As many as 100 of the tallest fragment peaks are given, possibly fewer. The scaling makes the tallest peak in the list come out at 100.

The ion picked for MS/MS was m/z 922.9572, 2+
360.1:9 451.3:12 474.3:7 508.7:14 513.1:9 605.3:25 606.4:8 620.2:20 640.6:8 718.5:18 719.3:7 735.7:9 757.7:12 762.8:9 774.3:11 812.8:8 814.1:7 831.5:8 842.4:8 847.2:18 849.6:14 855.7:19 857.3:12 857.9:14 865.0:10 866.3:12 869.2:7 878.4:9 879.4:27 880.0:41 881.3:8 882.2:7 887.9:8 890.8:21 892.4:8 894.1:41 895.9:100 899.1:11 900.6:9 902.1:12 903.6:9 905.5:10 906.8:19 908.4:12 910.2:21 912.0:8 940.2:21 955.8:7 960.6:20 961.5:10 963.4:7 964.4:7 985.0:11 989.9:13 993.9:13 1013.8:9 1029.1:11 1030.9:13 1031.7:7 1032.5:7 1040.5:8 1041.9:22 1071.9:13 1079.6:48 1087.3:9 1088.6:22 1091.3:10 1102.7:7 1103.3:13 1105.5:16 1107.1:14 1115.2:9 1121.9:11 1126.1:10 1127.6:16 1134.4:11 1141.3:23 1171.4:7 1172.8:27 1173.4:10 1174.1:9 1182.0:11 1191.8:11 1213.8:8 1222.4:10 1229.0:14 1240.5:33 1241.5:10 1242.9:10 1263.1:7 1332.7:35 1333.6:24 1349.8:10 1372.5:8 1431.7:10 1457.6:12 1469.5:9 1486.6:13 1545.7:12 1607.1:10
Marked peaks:
m/z 474.3: y4
m/z 605.3: y5
m/z 606.4: y5 iso1
m/z 718.5: y6
m/z 719.3: y6 iso1
m/z 814.1: y15-H2O^2
m/z 831.5: y7
m/z 960.6: y8
m/z 961.5: y8 iso1
m/z 1031.7: y9
m/z 1088.6: y10
m/z 1127.6: b11
m/z 1240.5: b12
m/z 1241.5: b12 iso1
m/z 1332.7: y12
m/z 1333.6: y12 iso1
m/z 1431.7: y13
m/z 1545.7: y14
Match: AEVNVDEGAEIIMDAIR
Confidence: secure, 99%
Theoretical neutral mass: 1843.8986 Da
Error: +0.7 ppm
Explained intensity: 20%
Bond coverage: 10 of 16
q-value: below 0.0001
Measured neutral mass: 1843.900 Da

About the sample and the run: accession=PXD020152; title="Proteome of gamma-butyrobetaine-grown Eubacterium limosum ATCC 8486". Origin (species): Eubacterium limosum. The sample: strain: ATCC 8486; genome: CP019962.1; material: cells; treatment: gamma-butyrobetaine as growth substrate; dose: 50 mM; medium: defined anaerobic low salt medium. The protease used was trypsin. Spectrometer: Orbitrap Fusion. The fragment scans are low resolution (about ±0.5 m/z).